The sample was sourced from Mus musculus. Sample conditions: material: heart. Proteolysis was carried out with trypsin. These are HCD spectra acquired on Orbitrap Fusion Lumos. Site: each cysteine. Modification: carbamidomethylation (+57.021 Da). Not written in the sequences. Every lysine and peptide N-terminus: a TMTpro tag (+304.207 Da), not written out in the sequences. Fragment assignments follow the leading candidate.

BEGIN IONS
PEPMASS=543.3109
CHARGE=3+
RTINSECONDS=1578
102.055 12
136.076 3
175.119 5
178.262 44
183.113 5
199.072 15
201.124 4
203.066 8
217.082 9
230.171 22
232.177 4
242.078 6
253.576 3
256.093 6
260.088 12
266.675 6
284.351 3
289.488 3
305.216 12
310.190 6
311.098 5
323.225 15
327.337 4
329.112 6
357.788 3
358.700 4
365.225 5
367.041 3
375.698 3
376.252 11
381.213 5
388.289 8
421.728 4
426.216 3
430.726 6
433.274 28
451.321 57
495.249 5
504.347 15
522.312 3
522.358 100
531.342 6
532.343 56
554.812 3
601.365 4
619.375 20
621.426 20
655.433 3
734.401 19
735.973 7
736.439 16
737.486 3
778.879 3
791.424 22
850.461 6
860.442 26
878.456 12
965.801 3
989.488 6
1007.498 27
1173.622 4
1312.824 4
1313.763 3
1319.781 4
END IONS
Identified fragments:
451.32: y1 +K
522.36: y2 +A
621.43: y3 +V
376.25: b1 +A
433.27: b2 +G
532.34: b3 +V
619.38: b4 +S
734.40: b5 +D
791.42: b6 +G
878.46: b7 +S
1007.50: b8 +E
601.37: b4-18
860.44: b7-18
989.49: b8-18
504.35: a3
850.46: a7
199.07: int SE-18
203.07: int SD
217.08: int SE
242.08: int SDG-18
260.09: int SDG
102.06: immonium E
305.22: cleaved tag
Top hit: AGVSDGSEVAK (confidence 99%)
Molecular formula: C57[13C]14H120N14[15N]4O24
Backbone bonds with an ion: 10 of 10
Species: Mus musculus
Precursor neutral mass: 1626.911 Da